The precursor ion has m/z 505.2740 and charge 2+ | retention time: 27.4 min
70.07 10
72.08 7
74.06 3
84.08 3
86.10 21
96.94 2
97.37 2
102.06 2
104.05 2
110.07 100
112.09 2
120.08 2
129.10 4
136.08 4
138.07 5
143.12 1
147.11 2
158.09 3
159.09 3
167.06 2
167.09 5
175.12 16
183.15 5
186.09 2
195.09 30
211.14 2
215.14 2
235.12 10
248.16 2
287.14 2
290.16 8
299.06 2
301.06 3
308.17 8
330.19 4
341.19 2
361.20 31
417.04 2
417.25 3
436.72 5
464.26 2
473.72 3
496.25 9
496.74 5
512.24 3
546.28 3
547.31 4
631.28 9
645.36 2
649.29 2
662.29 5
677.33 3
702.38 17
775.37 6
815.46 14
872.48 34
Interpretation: HGIGVEIER (0.99)
PTMs: none | Chemical formula: C43H72N14O14 | Monoisotopic mass: 1008.5352 Da | Error: -1.8 ppm | Intensity explained: 63% | Bonds covered: 7 of 8 | Observed mass: 1008.533 Da
Ions assigned:
70.07 10 n/a
72.08 7 immonium V
74.06 3 n/a
84.08 3 n/a
86.10 21 immonium L/I
96.94 2 n/a
97.37 2 n/a
102.06 2 immonium E
104.05 2 n/a
110.07 100 immonium H
112.09 2 immonium R-NH3
120.08 2 n/a
129.10 4 n/a
136.08 4 n/a
138.07 5 n/a
143.12 1 n/a
147.11 2 n/a
158.09 3 y1-NH3
159.09 3 n/a
167.06 2 n/a
167.09 5 a2
175.12 16 y1
183.15 5 n/a
186.09 2 n/a
195.09 30 b2
211.14 2 n/a
215.14 2 n/a
235.12 10 n/a
248.16 2 n/a
287.14 2 y2-NH3
290.16 8 b3-H2O
299.06 2 n/a
301.06 3 n/a
308.17 8 b3
330.19 4 n/a
341.19 2 n/a
361.20 31 n/a
417.04 2 n/a
417.25 3 y3
436.72 5 n/a
464.26 2 b5
473.72 3 n/a
496.25 9 n/a
496.74 5 n/a
512.24 3 n/a
546.28 3 y4
547.31 4 n/a
631.28 9 n/a
645.36 2 y5
649.29 2 n/a
662.29 5 n/a
677.33 3 n/a
702.38 17 y6
775.37 6 n/a
815.46 14 y7
872.48 34 y8

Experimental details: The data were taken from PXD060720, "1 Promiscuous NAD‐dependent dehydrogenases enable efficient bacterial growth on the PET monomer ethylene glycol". Organism of origin: Paracoccus denitrificans SD1. The sample: material: cells. The proteins had been digested by trypsin. Instrument and fragmentation method: Orbitrap Exploris 480, HCD.